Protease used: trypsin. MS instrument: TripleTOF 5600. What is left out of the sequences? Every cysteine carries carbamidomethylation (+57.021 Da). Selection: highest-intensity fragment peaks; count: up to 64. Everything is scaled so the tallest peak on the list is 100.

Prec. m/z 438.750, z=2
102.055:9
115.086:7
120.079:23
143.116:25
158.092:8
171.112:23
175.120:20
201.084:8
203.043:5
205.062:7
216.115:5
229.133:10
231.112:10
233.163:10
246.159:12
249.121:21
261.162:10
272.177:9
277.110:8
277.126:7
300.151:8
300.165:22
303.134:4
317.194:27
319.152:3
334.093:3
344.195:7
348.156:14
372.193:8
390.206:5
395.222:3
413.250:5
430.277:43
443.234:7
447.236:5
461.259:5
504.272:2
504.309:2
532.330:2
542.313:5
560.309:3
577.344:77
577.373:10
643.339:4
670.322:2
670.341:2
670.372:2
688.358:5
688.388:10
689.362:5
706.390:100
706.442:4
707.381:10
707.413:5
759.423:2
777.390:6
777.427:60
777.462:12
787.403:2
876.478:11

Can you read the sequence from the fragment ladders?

Precursor at m/z 438.750 and 2+, hence neutral mass 875.485 Da.

The y series is read from the C-terminus and starts from water plus a proton (19.018):
y1 175.120: +156.102 = R
y2 246.159: +71.039 = A
y3 317.194: +71.035 = A
y4 430.277: +113.083 = L/I
y5 577.344: +147.067 = F
y6 706.390: +129.046 = E
y7 777.427: +71.037 = A
The whole peptide (MH+) lies 99.07 above the last y ion, matching V

b series, read from the N-terminus, beginning at a proton (1.007):
b2 171.112: +170.105 = possibly A + V, or G + L/I (order not shown)
b3 300.151: +129.039 = E
b5 560.309: +260.158 = possibly F + L/I (order not shown)
End of the b ladder to MH+ - H2O: 298.17 = a stretch of undetermined residues

Matched to VAEFLAAR, 875.487 Da calc. These steps cannot tell L from I.

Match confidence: firm, 99%
Interpreted peaks: E immonium at 102.055, F immonium at 120.079, a2 at 143.116, y1-NH3 at 158.092, b2 at 171.112, y1 at 175.120, y2-NH3 at 229.133, y2 at 246.159, int. FL at 261.162, b3 at 300.151, y3-NH3 at 300.165, y3 at 317.194, int. AEF at 348.156, int. EFL-H2O at 372.193, int. EFL at 390.206, y4-NH3 at 413.250, y4 at 430.277, b5 at 560.309, y5 at 577.344, y6-H2O at 688.388, y6-NH3 at 689.362, y6 at 706.390, y7-H2O at 759.423, y7 at 777.427